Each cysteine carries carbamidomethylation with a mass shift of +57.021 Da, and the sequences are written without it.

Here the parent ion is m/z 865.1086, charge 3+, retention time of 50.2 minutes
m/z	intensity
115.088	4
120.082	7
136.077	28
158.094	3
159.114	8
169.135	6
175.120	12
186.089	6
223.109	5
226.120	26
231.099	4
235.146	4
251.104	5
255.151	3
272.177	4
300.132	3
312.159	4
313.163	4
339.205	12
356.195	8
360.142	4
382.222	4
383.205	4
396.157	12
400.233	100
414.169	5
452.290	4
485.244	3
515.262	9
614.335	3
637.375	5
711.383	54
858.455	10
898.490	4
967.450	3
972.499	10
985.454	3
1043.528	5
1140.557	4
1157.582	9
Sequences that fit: {"YSYVTEELPQLINANFPVDPQR": "near certain"}
Formula: C118H177N29O37
Calculated mass: 2592.2860 Da
Error: +6.9 ppm
Intensity explained: 90%
Bonds covered: 12 of 21
From protein: S-formylglutathione hydrolase (ESD, P10768)
Location: 121-142
Protein's organism: Homo sapiens
Labelled peaks: 175.12: y1 | 400.23: y3 | 515.26: y4 | 614.34: y5 | 711.38: y6 | 356.20: y6 2+ | 858.46: y7 | 972.50: y8 | 1043.53: y9 | 1157.58: y10 | 251.10: b2 | 414.17: b3 | 985.45: b8 | 158.09: y1-NH3 | 382.22: y3-H2O | 383.21: y3-NH3 | 1140.56: y10-NH3 | 396.16: b3-H2O | 967.45: b8-H2O | 223.11: a2 | 186.09: int. NA | 226.12: int. PQ | 231.10: int. TE | 300.13: int. NAN | 312.16: int. PVD | 339.21: int. LPQ | 360.14: int. TEE | 452.29: int. LPQL | 637.38: int. PQLINA | 120.08: immonium F | 136.08: immonium Y

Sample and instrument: Derived from Homo sapiens. The experiment used HCD for fragmentation.